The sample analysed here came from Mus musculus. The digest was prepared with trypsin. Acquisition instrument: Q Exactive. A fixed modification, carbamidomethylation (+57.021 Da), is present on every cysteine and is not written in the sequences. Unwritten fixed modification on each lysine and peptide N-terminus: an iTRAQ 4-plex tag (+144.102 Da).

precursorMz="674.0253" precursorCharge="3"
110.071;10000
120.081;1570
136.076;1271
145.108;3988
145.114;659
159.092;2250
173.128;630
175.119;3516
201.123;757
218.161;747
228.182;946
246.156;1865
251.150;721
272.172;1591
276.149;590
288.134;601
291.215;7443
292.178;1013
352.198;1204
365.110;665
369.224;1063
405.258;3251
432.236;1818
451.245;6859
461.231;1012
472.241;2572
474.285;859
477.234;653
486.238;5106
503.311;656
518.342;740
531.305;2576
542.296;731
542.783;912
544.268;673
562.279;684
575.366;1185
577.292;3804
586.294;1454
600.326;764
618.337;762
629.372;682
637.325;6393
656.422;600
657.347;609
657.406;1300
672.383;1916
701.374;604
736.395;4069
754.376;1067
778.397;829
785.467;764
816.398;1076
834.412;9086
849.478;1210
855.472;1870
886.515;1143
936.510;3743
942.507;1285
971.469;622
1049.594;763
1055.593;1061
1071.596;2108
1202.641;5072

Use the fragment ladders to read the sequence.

Converting the precursor at m/z 674.0253 (3+) to neutral mass gives 2019.054 Da.

Reading the y ions from the C-terminus, with water plus a proton (19.018) as the start:
y1 291.215: +272.197 = K(+144.10)
y2 451.245: +160.030 = C(+57.02)
y3 637.325: +186.080 = W
y4 736.395: +99.070 = V
y5 849.478: +113.083 = L/I
y6 936.510: +87.032 = S
y7 1049.594: +113.084 = L/I
Step from the final y ion to the whole peptide (MH+): 970.47 = a stretch that the mass alone does not identify

b ladder, read from the N-terminal end, beginning with a proton (1.007):
b1 246.156: +245.149 = T with the terminal +144.10
b2 432.236: +186.080 = W
b3 531.305: +99.069 = V
b4 618.337: +87.032 = S
b6 834.412: +216.075 = perhaps D + T, or E + S (order unknown)
b7 971.469: +137.057 = H

These singly charged ions give only part of the sequence: TWVS[216.075 Da]HLSLVWCK. Read L as L or I.

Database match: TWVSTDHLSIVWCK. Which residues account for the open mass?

216.075 = TD (calculated 216.075)
Total: 2019.049 Da calculated, 2019.054 Da from the precursor.

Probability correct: 0.99
Annotated peaks: 291.22 y1; 451.25 y2; 637.33 y3; 736.40 y4; 849.48 y5; 936.51 y6; 1049.59 y7; 246.16 b1; 432.24 b2; 531.31 b3; 618.34 b4; 834.41 b6; 971.47 b7; 486.24 b7++; 542.78 b8++; 586.29 b9++; 600.33 b4-H2O; 701.37 b5-H2O; 816.40 b6-H2O; 477.23 b7-H2O++; 577.29 b9-H2O++; 218.16 a1; 503.31 a3; 173.13 internal LS-CO; 201.12 internal LS; 251.15 internal HL; 110.07 imm H; 159.09 imm W; 145.11 tag ion